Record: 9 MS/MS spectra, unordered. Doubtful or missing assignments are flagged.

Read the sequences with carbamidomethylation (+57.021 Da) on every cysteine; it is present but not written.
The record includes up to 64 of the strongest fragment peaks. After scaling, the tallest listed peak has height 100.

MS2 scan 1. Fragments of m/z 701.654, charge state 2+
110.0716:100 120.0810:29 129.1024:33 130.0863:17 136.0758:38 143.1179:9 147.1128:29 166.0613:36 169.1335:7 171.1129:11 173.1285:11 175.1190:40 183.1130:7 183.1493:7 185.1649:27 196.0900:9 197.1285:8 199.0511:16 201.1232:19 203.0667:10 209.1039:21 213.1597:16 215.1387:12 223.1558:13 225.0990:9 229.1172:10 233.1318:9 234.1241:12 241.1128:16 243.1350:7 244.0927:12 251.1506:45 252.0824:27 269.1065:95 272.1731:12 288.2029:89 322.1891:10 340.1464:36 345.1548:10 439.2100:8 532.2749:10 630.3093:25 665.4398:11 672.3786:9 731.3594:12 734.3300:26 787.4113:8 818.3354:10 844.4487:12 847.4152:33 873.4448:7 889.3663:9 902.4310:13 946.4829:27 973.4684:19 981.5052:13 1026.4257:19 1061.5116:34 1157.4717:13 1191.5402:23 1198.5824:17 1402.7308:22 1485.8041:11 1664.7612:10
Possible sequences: unidentified

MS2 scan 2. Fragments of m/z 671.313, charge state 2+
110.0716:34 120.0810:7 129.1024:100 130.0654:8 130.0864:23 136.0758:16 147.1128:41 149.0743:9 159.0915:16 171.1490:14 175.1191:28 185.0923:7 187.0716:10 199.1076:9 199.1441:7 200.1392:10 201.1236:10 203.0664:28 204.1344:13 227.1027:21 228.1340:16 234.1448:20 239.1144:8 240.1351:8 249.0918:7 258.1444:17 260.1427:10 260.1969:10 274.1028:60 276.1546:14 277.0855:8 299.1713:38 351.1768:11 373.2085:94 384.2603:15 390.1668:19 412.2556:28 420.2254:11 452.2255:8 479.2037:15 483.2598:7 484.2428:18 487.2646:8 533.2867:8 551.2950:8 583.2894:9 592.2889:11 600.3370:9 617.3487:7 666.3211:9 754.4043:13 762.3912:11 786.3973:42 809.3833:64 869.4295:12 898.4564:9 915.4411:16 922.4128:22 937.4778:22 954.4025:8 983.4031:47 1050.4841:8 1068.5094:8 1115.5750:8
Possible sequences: no reliable match

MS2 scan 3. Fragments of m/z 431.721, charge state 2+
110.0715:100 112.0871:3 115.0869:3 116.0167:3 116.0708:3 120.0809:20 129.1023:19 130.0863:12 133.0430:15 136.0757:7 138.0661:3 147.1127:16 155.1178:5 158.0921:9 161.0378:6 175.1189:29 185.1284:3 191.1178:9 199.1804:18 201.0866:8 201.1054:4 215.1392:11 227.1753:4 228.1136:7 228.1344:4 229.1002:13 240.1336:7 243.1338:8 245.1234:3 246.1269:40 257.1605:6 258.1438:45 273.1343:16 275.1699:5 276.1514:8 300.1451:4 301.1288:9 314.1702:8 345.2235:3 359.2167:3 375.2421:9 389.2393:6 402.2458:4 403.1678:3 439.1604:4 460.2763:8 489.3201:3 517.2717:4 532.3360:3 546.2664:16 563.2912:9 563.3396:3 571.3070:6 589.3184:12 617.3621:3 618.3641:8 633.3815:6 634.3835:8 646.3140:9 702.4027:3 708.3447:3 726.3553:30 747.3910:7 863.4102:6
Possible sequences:
  CLEALEK, 0.95
Modified residues: only the fixed ones
Molecular formula: C36H63N9O13S
Cleavages seen: 5 of 6
Fragment annotation: y1-H2O 129.1023; y1-NH3 130.0863; a1 133.0430; y1 147.1127; a2 246.1269; y2-H2O 258.1438; int(LEA) 314.1702; y3 389.2393; b3 403.1678; y4 460.2763; y5-H2O 571.3070; y5 589.3184; y6 702.4027

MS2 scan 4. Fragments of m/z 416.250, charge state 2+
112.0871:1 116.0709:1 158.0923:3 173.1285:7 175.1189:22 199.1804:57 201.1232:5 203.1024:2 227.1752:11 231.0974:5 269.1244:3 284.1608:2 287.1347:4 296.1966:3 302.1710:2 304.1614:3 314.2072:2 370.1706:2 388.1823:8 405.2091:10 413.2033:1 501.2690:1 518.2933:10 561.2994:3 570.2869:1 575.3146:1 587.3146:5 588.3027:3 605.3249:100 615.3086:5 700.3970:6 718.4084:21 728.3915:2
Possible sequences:
  LLSLTER, 0.98
Modified residues: none
Molecular formula: C36H66N10O12
Cleavages seen: 6 of 6
Fragment annotation: immonium R-NH3 112.0871; y1-NH3 158.0923; int(LS-CO) 173.1285; y1 175.1189; a2 199.1804; int(LS) 201.1232; int(TE-CO) 203.1024; b2 227.1752; int(TE) 231.0974; int(SLT-H2O) 284.1608; y2-NH3 287.1347; b3-H2O 296.1966; int(SLT) 302.1710; y2 304.1614; b3 314.2072; y3-NH3 388.1823; y3 405.2091; y4-NH3 501.2690; y4 518.2933; y5-H2O 587.3146; y5-NH3 588.3027; y5 605.3249; y6-H2O 700.3970; y6 718.4084

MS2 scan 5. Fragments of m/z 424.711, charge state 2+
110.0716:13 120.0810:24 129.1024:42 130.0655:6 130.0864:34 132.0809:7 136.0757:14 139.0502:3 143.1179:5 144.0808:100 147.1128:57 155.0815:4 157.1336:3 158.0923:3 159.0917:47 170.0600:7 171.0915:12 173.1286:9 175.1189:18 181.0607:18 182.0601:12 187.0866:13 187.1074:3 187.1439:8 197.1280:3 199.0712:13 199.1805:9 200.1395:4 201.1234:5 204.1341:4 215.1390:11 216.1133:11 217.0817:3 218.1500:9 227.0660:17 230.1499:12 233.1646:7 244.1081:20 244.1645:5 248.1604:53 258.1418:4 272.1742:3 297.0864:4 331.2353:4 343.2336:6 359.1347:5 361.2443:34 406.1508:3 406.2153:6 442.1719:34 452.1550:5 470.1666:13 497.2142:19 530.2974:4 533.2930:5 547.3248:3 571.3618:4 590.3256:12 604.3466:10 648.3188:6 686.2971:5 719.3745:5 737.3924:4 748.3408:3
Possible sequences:
  EDGWLTK, 0.98
Modified residues: none
Molecular formula: C38H57N9O13
Cleavages seen: 6 of 6
Fragment annotation: y1-H2O 129.1024; y1-NH3 130.0864; y1 147.1128; immonium W 159.0917; a2 217.0817; b2-H2O 227.0660; y2-H2O 230.1499; y2 248.1604; y3-H2O 343.2336; int(DGW) 359.1347; y3 361.2443; b4-H2O 470.1666; y4-NH3 530.2974; y4 547.3248; y5 604.3466; y6 719.3745

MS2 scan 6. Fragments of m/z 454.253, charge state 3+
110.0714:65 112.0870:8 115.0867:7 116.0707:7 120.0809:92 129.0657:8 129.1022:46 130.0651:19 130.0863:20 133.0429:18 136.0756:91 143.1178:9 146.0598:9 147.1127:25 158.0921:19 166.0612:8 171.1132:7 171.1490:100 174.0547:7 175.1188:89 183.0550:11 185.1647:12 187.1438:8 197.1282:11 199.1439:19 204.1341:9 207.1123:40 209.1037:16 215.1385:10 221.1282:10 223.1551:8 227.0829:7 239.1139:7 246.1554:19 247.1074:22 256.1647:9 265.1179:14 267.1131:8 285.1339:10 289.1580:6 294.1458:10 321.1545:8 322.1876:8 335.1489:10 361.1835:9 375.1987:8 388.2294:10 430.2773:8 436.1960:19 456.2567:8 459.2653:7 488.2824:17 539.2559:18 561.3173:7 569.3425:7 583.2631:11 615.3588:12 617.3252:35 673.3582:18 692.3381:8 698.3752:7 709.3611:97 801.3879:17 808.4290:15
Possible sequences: no reliable match

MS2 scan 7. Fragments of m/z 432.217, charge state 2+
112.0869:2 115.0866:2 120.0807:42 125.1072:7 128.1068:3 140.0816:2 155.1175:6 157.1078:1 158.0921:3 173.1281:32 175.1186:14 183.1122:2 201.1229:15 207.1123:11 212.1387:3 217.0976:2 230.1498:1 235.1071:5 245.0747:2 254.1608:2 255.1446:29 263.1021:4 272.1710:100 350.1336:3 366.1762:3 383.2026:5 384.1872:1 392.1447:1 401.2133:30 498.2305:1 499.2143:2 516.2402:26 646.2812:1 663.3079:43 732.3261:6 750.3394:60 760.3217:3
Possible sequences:
  LSFDEPR, 0.99
Modified residues: none
Molecular formula: C38H58N10O13
Cleavages seen: 6 of 6
Fragment annotation: immonium R-NH3 112.0869; immonium F 120.0807; y1-H2O 157.1078; y1-NH3 158.0921; a2 173.1281; y1 175.1186; b2-H2O 183.1122; b2 201.1229; int(SF-CO) 207.1123; int(SF-H2O) 217.0976; int(SF) 235.1071; int(DE) 245.0747; y2-H2O 254.1608; y2-NH3 255.1446; int(FD) 263.1021; y2 272.1710; int(SFD) 350.1336; y3-H2O 383.2026; y3-NH3 384.1872; int(FDE) 392.1447; y3 401.2133; y4-H2O 498.2305; y4-NH3 499.2143; y4 516.2402; y5-NH3 646.2812; y5 663.3079; y6-H2O 732.3261; y6 750.3394

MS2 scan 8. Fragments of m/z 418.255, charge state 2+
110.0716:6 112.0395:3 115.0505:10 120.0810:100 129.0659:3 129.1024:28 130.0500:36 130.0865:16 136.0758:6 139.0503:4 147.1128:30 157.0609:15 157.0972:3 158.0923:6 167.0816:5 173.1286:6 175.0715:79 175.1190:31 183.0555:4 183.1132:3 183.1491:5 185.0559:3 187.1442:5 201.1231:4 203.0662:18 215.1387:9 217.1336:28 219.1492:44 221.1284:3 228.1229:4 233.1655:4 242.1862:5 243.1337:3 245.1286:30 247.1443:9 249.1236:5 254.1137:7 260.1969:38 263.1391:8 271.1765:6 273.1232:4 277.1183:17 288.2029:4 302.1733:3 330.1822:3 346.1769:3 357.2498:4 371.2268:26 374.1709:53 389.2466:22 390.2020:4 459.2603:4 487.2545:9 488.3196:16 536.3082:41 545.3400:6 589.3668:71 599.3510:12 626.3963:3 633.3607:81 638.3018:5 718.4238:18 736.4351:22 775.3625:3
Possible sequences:
  VFTVTLR, 0.95
Modified residues: none
Molecular formula: C39H66N10O10
Cleavages seen: 6 of 6
Fragment annotation: immonium F 120.0810; y1-NH3 158.0923; y1 175.1190; a2 219.1492; b2 247.1443; y2-NH3 271.1765; y2 288.2029; int(TVT) 302.1733; b3-H2O 330.1822; y3 389.2466; y4 488.3196; y5 589.3668; y6-H2O 718.4238; y6 736.4351

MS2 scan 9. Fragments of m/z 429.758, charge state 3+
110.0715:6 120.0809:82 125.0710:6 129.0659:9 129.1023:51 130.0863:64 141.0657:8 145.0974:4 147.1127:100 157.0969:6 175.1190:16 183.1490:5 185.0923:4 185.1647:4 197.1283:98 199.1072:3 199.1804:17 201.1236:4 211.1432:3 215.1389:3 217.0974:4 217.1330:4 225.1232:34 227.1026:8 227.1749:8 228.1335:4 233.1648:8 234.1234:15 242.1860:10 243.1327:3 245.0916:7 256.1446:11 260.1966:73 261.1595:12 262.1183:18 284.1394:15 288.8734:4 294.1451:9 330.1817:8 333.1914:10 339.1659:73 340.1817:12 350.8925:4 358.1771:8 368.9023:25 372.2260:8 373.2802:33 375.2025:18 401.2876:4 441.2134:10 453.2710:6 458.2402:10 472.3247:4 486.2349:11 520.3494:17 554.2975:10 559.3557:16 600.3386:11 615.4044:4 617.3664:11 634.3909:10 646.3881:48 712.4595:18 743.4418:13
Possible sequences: unidentified

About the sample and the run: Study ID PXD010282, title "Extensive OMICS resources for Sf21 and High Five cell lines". Species in the dataset: Spodoptera frugiperda and Trichoplusia ni. Proteins were cut into peptides with trypsin. The software merged each recognised isotope cluster into one peak at charge 1.